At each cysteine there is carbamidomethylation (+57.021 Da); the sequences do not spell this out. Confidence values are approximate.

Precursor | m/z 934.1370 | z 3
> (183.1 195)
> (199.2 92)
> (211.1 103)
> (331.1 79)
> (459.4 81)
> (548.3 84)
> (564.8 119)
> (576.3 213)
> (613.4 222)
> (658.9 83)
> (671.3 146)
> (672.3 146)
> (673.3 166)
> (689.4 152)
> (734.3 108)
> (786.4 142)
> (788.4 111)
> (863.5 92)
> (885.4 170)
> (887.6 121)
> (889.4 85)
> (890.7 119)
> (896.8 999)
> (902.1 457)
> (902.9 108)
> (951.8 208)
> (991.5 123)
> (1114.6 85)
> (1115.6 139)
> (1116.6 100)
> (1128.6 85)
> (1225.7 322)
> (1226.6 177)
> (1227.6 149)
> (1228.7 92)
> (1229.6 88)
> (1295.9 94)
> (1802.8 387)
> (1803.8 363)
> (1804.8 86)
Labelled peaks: 183.1 a2, 211.1 b2, 548.3 y4, 564.8 y9++, 613.4 y10++, 734.3 y6, 786.4 b7, 788.4 b14++, 863.5 y7, 896.8 y23+++, 902.1 y15++, 951.8 y16++, 991.5 y8, 1128.6 y9, 1225.7 y10, 1226.6 y10 M+1, 1295.9 y22++, 1802.8 y15, 1803.8 y15 M+1
Suggested sequence: LPPSEYVIVPSTYEPHQEGEFILR
Probability: 0.90
Precursor mass error: -8.1 ppm
Intensity explained: 64%
Backbone bonds with an ion: 11 of 23
Protein match: Calpain-3 (CAPN3, P20807)
Location: 549-572
Neutral mass: 2799.389 Da
Order not fixed by the main ion series: P3-V7, P10-E14, G19-E20, F21-R24

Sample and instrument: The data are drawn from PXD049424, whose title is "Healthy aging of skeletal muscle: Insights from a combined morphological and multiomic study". Origin (species): Homo sapiens. The digesting enzyme was trypsin. Instrument: Orbitrap Fusion Lumos; fragmentation: HCD. Expect fragment mass errors of up to 0.5 m/z.